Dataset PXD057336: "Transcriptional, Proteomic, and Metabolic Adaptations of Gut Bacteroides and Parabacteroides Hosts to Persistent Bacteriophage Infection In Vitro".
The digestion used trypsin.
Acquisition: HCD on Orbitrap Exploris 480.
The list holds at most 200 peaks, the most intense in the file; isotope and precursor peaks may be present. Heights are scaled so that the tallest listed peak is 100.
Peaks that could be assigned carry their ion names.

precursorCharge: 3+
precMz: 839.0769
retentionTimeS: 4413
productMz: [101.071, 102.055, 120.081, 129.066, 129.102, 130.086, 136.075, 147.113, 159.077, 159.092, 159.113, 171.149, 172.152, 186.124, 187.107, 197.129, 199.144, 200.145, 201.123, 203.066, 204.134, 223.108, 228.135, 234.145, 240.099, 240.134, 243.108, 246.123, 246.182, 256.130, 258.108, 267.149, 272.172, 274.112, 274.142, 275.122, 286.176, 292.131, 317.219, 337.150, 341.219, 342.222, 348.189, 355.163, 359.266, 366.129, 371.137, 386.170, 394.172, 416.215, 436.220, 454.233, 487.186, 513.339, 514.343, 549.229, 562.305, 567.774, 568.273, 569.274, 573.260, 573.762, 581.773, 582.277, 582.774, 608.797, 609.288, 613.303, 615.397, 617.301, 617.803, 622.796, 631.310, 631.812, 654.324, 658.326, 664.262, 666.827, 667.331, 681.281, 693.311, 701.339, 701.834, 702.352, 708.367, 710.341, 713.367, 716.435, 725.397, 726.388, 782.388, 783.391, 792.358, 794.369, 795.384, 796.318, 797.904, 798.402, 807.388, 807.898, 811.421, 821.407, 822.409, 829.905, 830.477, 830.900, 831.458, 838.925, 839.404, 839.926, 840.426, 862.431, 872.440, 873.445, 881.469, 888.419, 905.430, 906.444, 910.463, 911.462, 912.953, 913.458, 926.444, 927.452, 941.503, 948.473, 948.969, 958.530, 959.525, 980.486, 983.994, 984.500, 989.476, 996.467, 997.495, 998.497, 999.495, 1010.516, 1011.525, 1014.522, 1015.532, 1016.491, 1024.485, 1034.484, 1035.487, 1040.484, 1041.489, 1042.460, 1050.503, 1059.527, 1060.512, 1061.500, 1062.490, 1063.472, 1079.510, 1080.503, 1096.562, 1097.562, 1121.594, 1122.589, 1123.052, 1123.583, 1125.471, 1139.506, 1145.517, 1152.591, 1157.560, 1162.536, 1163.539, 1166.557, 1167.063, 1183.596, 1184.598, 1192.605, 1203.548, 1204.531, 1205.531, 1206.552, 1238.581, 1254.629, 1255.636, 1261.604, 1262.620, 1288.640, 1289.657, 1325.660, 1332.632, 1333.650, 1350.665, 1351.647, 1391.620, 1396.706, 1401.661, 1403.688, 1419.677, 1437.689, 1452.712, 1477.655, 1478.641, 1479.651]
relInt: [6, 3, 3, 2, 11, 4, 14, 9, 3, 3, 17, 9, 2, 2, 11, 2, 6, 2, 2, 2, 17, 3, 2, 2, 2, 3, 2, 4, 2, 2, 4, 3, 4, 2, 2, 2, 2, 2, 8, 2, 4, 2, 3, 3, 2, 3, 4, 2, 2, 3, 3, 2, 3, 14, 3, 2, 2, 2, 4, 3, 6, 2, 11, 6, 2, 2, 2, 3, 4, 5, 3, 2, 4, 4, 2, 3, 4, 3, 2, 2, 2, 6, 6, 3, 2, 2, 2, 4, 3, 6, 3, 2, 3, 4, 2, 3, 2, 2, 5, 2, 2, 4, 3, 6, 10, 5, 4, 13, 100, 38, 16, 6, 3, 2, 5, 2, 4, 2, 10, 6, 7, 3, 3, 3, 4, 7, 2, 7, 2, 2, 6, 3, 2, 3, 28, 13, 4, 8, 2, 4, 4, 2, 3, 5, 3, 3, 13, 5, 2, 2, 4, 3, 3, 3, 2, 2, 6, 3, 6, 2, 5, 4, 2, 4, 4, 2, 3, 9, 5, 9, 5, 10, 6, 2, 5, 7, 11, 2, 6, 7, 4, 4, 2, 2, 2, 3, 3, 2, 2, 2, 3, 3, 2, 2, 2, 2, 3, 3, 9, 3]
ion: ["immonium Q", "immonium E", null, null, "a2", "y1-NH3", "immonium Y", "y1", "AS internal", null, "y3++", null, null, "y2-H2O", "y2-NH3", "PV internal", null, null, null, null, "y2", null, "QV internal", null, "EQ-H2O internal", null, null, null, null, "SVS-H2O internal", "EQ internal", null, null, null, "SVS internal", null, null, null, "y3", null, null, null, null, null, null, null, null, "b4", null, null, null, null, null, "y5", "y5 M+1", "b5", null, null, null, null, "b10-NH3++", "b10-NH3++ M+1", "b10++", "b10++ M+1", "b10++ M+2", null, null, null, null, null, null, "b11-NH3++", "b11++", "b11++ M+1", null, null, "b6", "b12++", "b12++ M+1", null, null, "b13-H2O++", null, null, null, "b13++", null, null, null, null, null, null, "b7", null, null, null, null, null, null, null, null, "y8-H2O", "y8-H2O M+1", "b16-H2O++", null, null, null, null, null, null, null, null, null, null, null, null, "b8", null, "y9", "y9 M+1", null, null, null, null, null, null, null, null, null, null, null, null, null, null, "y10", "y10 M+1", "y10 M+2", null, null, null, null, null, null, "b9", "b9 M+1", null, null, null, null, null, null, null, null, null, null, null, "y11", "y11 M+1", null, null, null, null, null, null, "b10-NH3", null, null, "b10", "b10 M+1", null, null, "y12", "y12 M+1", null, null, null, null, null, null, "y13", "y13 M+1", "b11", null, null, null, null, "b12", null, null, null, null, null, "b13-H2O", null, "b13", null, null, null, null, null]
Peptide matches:
1. VGDNYDKIEQVASVSANN(-nh3)DPVIGK	0.35
2. VGDNYDKIEQVASVSAN(-nh3)NDPVIGK	0.35
Observed mass: 2514.209 Da